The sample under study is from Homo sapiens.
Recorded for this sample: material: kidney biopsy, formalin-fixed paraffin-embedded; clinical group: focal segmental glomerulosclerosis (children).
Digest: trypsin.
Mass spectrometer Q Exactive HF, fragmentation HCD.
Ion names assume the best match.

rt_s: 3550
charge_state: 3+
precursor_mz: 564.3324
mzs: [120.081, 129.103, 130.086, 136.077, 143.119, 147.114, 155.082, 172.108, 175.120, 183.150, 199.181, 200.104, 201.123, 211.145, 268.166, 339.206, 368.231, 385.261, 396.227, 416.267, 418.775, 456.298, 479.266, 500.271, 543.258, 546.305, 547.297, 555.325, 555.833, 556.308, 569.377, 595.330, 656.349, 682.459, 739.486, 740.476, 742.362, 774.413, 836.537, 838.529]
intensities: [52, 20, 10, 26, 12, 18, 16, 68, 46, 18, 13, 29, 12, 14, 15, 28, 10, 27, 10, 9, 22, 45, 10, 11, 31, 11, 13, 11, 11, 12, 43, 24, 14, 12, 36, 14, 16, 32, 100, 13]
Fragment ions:
836.537,y8
172.108,a2
175.120,y1
456.298,y4
569.377,y5
739.486,y7
200.104,b2
339.206,internal PLQ
385.261,y3
595.330,b6
418.775,y8++
183.150,internal PL-CO
155.082,internal PG
742.362,b7
268.166,internal LPG
656.349,internal PLQGM(ox)L
211.145,internal PL
682.459,y6
396.227,internal PLQG
368.231,y3-NH3
Suggested sequence: (cam)-AAPLQGM(ox)LPGLLAPLR
Confidence: leaning
Could also be: (cam)-AAP(ox)LQGMLPGLLAPLR (doubtful)
Precursor neutral mass: 1689.975 Da